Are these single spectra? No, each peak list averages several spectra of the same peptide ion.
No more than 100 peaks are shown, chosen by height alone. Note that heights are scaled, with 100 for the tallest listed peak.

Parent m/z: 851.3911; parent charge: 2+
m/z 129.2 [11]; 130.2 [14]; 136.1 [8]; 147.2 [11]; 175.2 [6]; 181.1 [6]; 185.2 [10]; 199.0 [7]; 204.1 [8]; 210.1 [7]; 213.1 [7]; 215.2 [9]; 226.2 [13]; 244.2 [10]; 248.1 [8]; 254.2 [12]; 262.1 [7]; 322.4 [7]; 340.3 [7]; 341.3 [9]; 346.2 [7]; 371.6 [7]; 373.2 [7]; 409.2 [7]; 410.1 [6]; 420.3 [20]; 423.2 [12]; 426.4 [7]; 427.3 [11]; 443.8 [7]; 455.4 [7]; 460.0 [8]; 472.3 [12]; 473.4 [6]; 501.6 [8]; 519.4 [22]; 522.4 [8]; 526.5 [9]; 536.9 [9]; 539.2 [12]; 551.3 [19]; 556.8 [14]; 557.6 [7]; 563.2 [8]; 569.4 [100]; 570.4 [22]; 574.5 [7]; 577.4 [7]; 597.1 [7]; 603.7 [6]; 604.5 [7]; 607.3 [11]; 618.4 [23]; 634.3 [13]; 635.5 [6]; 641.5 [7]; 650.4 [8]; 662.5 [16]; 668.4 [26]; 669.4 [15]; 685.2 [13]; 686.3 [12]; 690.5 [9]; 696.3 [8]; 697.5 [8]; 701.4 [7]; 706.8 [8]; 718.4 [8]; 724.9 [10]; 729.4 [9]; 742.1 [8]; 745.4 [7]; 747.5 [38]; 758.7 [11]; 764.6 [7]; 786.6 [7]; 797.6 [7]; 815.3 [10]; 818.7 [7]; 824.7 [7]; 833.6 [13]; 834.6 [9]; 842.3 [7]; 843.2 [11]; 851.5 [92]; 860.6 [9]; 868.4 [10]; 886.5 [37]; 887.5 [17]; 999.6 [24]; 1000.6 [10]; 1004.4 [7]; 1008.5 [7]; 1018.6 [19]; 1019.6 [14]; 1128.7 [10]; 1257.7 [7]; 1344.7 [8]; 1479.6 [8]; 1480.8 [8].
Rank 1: ENNSEEISMVPSHTK - 99%
Mods: none; Share of listed intensity explained: 35%
Annotation:
y(1)-H2O 129.2
y(1)-NH3 130.2
y(1) 147.2
b(2)-H2O 226.2
b(2) 244.2
y(2) 248.1
b(3)-H2O 340.3
b(3)-NH3 341.3
b(4)-H2O 427.3
y(8)++ 443.8
y(4) 472.3
y(5)-H2O 551.3
y(5) 569.4
y(5) isotope 570.4
y(6)-H2O 650.4
y(6) 668.4
b(6)-H2O 685.2
y(8)-H2O 868.4
y(8) 886.5
y(8) isotope 887.5
y(9) 999.6
y(9) isotope 1000.6
y(10) 1128.7
y(11) 1257.7
y(12) 1344.7

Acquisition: Material from Zea mays was analysed. Which fragmentation method? HCD. Fragment masses are of low resolution, good to about 0.5 m/z.